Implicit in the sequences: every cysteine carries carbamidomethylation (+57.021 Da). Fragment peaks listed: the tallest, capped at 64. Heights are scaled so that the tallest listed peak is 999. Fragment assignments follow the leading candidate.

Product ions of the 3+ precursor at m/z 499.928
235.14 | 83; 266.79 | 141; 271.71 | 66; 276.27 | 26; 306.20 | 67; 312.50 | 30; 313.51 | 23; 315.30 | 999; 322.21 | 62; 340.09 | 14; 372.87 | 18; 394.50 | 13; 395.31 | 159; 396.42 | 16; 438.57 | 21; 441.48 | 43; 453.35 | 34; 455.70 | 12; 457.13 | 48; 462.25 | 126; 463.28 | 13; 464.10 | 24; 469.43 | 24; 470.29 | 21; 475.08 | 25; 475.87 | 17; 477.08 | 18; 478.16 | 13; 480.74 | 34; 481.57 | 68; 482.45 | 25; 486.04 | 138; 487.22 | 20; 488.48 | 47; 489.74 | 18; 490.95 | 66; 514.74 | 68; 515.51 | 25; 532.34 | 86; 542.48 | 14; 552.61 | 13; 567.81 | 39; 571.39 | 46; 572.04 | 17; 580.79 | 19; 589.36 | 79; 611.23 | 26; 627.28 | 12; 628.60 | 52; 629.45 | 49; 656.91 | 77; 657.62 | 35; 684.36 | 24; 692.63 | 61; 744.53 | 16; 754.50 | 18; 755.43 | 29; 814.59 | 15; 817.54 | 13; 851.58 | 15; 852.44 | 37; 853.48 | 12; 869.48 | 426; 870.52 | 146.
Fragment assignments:
ion	m/z
y3 +LTR[Label:13C(6)]	395.31
y4 +H	532.34
y4^2	266.79
y5^2 +P	315.30
y7^2 +HD	441.48
y9^2 +IF	571.39
y10^2 +N	628.60
y11^2 +G	656.91
y12^2 +A	692.63
y12^3	462.25
b9	869.48
y3 iso1	396.42
b9 iso1	870.52
Candidate sequences:
1. GGAGNIFHDPHLTR[Label:13C(6)] | confident
PTMs: a heavy SILAC label on R14
Matched intensity: 59%
Cleavages seen: 8 of 13
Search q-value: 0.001
Protein match: Protein PAR32 (PAR32, Q12515)
Protein positions: 73-86
Taxon: Saccharomyces cerevisiae
Precursor neutral mass: 1496.762 Da
Order taken from the database: I6-F7, H8-D9, L12-R14

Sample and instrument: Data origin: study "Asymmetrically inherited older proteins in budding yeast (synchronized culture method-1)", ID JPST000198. The sample is from Saccharomyces cerevisiae. Experimental condition: material: daughter cells; treatment: alpha-factor synchronization; time: one cell cycle after G1 release; fraction: fraction 17. Protease used: trypsin. Measurements were performed with LTQ Orbitrap as the instrument. Fragment m/z values are accurate only to about 0.5.